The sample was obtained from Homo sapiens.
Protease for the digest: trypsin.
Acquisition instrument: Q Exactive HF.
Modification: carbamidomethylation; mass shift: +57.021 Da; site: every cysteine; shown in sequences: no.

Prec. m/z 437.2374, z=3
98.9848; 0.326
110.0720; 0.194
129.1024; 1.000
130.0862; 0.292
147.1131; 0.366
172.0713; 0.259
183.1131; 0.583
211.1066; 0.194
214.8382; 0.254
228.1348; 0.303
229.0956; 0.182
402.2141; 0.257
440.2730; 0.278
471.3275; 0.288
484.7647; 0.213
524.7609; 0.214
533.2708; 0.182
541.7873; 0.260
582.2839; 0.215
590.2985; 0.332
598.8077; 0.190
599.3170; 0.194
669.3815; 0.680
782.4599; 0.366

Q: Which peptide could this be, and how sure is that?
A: LNNGEITQHRK
Assignment confidence: near certain

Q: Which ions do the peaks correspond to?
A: imm H = 110.07; y1-18 = 129.10; y1-17 = 130.09; y1 = 147.11; NG internal = 172.07; b2-17 = 211.11; b2 = 228.13; y3 = 440.27; y8^2 = 484.76; y9-17^2 = 533.27; y9^2 = 541.79; y10-17^2 = 590.30; y10^2 = 598.81; y5 = 669.38; y6 = 782.46

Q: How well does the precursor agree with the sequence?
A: m/z calculated: 437.2372. Resulting error: +0.4 ppm.

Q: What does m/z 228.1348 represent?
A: The ion at m/z 228.1348 is b2, corresponding to the first 2 residues (LN), charge 1+.

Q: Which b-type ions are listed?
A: b2.